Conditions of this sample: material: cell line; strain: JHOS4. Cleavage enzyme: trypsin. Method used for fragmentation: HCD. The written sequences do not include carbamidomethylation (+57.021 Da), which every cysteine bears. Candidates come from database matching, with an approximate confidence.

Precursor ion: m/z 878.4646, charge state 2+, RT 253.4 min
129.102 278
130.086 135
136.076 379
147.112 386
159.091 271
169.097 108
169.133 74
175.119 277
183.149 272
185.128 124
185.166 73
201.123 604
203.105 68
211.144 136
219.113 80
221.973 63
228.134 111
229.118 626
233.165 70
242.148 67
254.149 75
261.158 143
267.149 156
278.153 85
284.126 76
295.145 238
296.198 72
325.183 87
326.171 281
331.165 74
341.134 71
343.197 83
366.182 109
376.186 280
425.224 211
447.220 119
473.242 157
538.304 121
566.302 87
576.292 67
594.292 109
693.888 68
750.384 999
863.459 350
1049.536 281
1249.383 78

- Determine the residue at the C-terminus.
  It is lysine (K).

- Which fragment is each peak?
  129.102 = y1-H2O, 130.086 = y1-NH3, 147.112 = y1, 159.091 = immonium W, 183.149 = IP-CO internal, 185.128 = AL internal, 201.123 = a2, 211.144 = IP internal, 219.113 = FA internal, 229.118 = b2, 233.165 = LF-CO internal, 261.158 = LF internal, 267.149 = FF-CO internal, 278.153 = y2, 295.145 = FF internal, 326.171 = IPD internal, 366.182 = FFA internal, 376.186 = b3, 425.224 = y3, 473.242 = PDLF internal, 538.304 = y4, 594.292 = b5, 750.384 = y6, 863.459 = y7, 1049.536 = y8

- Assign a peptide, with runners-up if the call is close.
  1) DLFFALWIPDLFMK - 99%